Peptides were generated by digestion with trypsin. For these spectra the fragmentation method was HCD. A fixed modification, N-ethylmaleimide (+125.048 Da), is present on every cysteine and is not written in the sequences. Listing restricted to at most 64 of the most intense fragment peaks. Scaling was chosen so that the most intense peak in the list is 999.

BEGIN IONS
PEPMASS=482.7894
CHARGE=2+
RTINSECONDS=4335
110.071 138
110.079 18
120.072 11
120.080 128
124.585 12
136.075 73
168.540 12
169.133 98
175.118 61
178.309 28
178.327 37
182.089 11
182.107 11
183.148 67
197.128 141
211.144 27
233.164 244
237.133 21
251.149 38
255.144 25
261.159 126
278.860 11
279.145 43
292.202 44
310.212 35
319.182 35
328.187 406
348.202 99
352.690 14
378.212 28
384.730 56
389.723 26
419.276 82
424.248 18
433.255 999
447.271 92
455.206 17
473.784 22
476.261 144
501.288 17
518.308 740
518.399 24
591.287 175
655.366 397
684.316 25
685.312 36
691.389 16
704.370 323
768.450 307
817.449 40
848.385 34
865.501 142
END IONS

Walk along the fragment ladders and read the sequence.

The neutral mass calculated from the precursor m/z 482.7894 and charge 2+ is 963.564 Da.

Start at 19.018 (water plus a proton) and follow the y series from the C-terminus:
y1 175.118: +156.100 = R
y 518.308: +343.190 = a gap of unknown composition
y 655.366: +137.058 = H
y 768.450: +113.084 = L/I
y 865.501: +97.051 = P
Final y -> MH+: 99.07 = V

Beginning at a proton (1.007), read the b ions from the N-terminus:
b2 197.128: +196.121 = maybe P + V; order not shown
b3 310.212: +113.084 = L/I
b4 447.271: +137.059 = H
b6 691.389: +244.118 = maybe F + P, or L/I + M; order not shown
From the last b ion to the whole peptide (MH+ - H2O): 255.17 = maybe R + V; order not shown

The complement of y 175.118 lies 99.07 from b 691.389: V

That gives VPLH[244.118]VR; these steps do not settle the rest. Each L may be isoleucine.

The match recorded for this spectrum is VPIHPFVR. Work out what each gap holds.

- PF: calculated 244.121, observed 244.118
Peptide mass: 963.565 Da (calculated).

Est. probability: 99%
Peak identities: y1 (175.118), y4 (518.308), y5 (655.366), y5++ (328.187), y6 (768.450), y6++ (384.730), y7 (865.501), y7++ (433.255), b2 (197.128), b3 (310.212), b4 (447.271), b6 (691.389), b3-H2O (292.202), a2 (169.133), a4 (419.276), p-H2O++ (473.784), int. PI-CO (183.148), int. PI (211.144), int. IH (251.149), int. PIH (348.202), imm(H) (110.071), imm(F) (120.080)